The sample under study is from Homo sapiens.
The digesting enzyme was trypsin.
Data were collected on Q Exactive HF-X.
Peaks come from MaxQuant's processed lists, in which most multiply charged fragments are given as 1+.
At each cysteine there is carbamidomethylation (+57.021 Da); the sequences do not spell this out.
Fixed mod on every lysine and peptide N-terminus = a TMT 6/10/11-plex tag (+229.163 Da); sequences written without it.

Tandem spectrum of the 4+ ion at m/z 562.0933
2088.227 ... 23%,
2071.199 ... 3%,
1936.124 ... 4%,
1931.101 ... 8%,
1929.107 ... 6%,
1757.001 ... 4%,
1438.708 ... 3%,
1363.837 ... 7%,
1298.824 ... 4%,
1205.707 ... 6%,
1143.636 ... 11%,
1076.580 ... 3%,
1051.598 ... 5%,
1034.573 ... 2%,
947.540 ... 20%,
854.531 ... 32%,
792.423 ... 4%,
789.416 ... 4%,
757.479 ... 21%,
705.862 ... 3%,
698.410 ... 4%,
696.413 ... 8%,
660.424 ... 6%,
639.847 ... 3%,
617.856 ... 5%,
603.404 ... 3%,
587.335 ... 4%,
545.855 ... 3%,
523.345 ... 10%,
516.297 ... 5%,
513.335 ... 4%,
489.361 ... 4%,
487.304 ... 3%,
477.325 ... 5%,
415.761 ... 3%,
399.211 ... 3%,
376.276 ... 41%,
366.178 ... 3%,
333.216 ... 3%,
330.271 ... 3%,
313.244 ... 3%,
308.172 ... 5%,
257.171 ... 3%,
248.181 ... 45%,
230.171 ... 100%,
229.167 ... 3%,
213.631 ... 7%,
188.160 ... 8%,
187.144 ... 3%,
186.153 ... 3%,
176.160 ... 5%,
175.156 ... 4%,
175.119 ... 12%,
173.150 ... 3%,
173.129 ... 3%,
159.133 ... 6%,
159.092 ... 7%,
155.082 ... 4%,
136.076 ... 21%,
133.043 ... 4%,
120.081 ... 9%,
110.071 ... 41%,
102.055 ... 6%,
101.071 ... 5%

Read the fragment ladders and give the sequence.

The precursor ion at m/z 562.0933 carries charge 4+, so its neutral mass is 2244.344 Da.

Here is the y series, read from the C-terminus and starting from water plus a proton (19.018):
y1 376.276: +357.258 = K(+229.16)
y2 489.361: +113.085 = L/I
y3 603.404: +114.043 = N
y4 660.424: +57.020 = G
y5 757.479: +97.055 = P
y6 854.531: +97.052 = P
y8 1298.824: +444.293 = a mass that would fit K(+229.16) + S
Taking the last y ion from MH+ leaves 946.53 = a gap, left open

b series (read from the N-terminus; start 1.007, a proton):
b ion 947.540: +946.533 = a gap, left open
b ion 1034.573: +87.033 = S
b ion 1757.001: +722.428 = a gap, left open
The last b ion falls 470.34 short of MH+ minus water, which corresponds to a mass that would fit K(+229.16) + L/I

Joining the ladders at b 1034.573 and y 854.531: 357.25 = K(+229.16)

Partial sequence: [946.533]SKPPGNLK. Any L could be I.

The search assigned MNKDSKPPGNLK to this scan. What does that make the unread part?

The gap of 946.533 is [+229.1629]-MNK[+229.1629]D, calculated 946.531.
The peptide's calculated mass is 2244.344 Da.

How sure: confident
Assignments: tag ion = 230.171, y1 = 376.276, y6 = 854.531, y5 = 757.479, b4 = 947.540, b6++ = 696.413, y4 = 660.424, b10 = 1757.001, y2 = 489.361, int. NKD = 587.335, y8 = 1298.824, a1 = 333.216, y3 = 603.404, int. PPGN = 366.178, b5 = 1034.573